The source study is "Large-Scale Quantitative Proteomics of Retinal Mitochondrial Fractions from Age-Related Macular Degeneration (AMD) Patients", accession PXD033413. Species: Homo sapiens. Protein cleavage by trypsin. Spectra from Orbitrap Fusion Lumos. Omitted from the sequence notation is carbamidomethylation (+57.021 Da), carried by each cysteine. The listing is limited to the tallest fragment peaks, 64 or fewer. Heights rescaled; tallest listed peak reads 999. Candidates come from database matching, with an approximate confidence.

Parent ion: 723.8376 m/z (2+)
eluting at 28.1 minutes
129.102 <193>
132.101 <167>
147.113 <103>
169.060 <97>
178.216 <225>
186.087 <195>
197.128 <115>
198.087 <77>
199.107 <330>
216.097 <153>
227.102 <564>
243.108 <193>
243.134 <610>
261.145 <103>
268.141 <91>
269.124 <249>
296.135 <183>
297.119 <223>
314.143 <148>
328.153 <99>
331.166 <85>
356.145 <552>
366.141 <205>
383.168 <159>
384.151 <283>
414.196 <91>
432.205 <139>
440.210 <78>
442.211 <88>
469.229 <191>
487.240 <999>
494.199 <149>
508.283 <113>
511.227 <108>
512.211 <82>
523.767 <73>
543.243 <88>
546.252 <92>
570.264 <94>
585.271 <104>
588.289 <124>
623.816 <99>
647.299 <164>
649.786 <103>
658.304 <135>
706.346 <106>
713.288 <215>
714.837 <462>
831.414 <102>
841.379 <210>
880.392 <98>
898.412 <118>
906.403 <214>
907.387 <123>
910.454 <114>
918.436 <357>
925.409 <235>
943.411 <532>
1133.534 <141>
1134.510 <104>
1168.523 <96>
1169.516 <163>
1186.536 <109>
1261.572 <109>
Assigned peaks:
132.101  y1
169.060  b2-NH3
186.087  b2
198.087  internal-SQ-H2O
199.107  internal-TP
216.097  internal-SQ
227.102  internal-PE
243.108  b3
243.134  y2-H2O
261.145  y2
296.135  b4-H2O
297.119  b4-NH3
314.143  b4
328.153  internal-TPE
356.145  internal-PEE
383.168  b5-H2O
384.151  b5-NH3
469.229  y4-H2O
487.240  y4
511.227  b6-H2O
512.211  b6-NH3
588.289  y5
649.786  b13-NH3^2+
658.304  b13^2+
713.288  b8-H2O
714.837  parent-H2O^2+
831.414  y7
841.379  b9-H2O
918.436  y8
943.411  b10-NH3
1133.534  y10
1168.523  b12-H2O
1169.516  b12-NH3
1186.536  b12
1261.572  y12
Sequence: QGGASQSDKTPEEL
Match confidence: 0.99
PTMs: none; Elemental formula: C58H95N17O26; Monoisotopic mass: 1445.6634 Da; Share of listed intensity explained: 69%; Bonds covered: 9 of 13; Protein match: Solute carrier family 2, facilitated glucose transporter member 1 (SLC2A1, P11166); Location: 469-482; Protein's organism: Homo sapiens; Stretches of unproven order: Q1-G2, S5-Q6, D8-K9, P11-E12